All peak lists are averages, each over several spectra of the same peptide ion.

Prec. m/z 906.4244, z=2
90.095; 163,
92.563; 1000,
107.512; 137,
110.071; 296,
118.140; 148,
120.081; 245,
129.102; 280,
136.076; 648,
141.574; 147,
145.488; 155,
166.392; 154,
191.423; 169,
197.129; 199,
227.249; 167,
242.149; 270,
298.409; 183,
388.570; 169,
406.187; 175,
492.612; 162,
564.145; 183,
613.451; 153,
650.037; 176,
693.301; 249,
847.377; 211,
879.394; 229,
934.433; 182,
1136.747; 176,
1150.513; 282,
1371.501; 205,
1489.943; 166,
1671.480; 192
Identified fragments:
y3 +CQR	406.187
y6 +ATD	693.301
y8 +SV	879.394
y11 +AAE	1150.513
b3 +AAV	242.149
immonium F	120.081
Assignment: AAVLC[+57.0215]FAAESVATDCQR, fairly confident
Modified residues: carbamidomethylation on C5 | Molecular formula: C75H122N22O26S2 | Explained intensity: 20% | Organism: Escherichia coli | Order not fixed by the main ion series: A1-V3, L4-F6, A7-E9, S10-V11, A12-D14, C15-R17

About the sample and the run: The sample derives from Escherichia coli. Ion dissociation was performed by HCD.